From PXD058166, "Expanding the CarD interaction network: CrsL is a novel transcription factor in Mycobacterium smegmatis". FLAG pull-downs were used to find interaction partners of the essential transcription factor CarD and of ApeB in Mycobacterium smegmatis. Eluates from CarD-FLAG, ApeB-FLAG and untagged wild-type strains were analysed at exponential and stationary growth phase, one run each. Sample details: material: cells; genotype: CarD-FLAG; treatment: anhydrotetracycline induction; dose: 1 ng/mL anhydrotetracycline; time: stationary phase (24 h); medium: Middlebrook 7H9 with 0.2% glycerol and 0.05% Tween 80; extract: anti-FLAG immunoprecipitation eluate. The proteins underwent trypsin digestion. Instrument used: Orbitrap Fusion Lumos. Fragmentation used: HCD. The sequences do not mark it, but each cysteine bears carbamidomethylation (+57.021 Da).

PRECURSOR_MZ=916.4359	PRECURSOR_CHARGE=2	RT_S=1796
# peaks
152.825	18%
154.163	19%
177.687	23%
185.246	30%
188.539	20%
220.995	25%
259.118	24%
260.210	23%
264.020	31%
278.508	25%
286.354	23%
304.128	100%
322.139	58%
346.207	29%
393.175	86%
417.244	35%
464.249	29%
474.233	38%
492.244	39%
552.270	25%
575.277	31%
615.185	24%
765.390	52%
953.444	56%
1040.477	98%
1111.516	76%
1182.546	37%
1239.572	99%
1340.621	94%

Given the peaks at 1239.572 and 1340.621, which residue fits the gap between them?
Spacing 101.049 -> threonine (T), residue mass 101.048.

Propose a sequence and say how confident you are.
GTYAVTGAASGMGYQAAQK
Estimated confidence: 99%

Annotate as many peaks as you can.
346.207: y3 | 417.244: y4 | 765.390: y7 | 953.444: y9 | 1040.477: y10 | 1111.516: y11 | 1182.546: y12 | 1239.572: y13 | 1340.621: y14 | 322.139: b3 | 393.175: b4 | 492.244: b5 | 304.128: b3-18 | 474.233: b5-18 | 575.277: b6-18 | 464.249: a5

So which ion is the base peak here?
m/z 304.128, ion b3-18, the first 3 residues (GTY), charge 1+ after loss of water.

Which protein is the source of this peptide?
3-alpha-hydroxysteroid dehydrogenase (MSMEG_3704, A0QYL7), residues 19 to 37.

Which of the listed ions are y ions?
y3, y4, y7, y9, y10, y11, y12, y13 and y14.

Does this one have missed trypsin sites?
It has none.